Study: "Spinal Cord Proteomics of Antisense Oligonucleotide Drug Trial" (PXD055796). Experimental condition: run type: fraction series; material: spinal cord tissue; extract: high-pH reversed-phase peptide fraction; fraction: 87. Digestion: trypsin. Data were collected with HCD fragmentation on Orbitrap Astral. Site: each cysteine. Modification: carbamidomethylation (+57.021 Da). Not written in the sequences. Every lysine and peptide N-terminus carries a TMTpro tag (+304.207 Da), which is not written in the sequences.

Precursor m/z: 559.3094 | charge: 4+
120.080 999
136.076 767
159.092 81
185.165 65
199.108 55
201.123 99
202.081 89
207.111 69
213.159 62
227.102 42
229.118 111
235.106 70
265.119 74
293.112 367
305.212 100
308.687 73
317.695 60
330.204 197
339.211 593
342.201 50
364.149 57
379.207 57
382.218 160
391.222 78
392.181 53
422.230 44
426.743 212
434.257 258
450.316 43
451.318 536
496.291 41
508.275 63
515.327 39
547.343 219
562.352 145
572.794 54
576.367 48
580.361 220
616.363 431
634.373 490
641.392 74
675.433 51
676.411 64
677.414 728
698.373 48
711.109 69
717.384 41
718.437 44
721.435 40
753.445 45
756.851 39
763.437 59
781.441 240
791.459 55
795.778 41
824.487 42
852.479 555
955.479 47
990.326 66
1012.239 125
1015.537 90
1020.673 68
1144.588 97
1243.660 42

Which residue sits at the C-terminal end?
Lysine, symbol K.

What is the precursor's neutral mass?
From (m/z − 1.00728) × 4 we get 2233.208 Da.

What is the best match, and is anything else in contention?
EISFAYEVLSNPEK, 99%

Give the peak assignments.
F immonium (120.080), Y immonium (136.076), int(VL-CO) (185.165), int(PE-CO) (199.108), int(IS) (201.123), int(SN) (202.081), int(SF-CO) (207.111), int(VL) (213.159), int(PE) (227.102), int(EV) (229.118), int(SF) (235.106), int(YE-CO) (265.119), int(YE) (293.112), whole tag (305.212), y3-H2O++ (330.204), y3++ (339.211), int(EVL) (342.201), int(AYE) (364.149), int(YEV) (392.181), b1 (434.257), y1 (451.318), y6++ (496.291), b2 (547.343), y2-H2O (562.352), y2 (580.361), b3-H2O (616.363), b3 (634.373), y3 (677.414), a4 (753.445), b4-H2O (763.437), b4 (781.441), y4 (791.459), a5 (824.487), b5 (852.479), b6 (1015.537), b7 (1144.588), b8 (1243.660)

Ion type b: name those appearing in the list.
b1, b2, b3, b4, b5, b6, b7 and b8.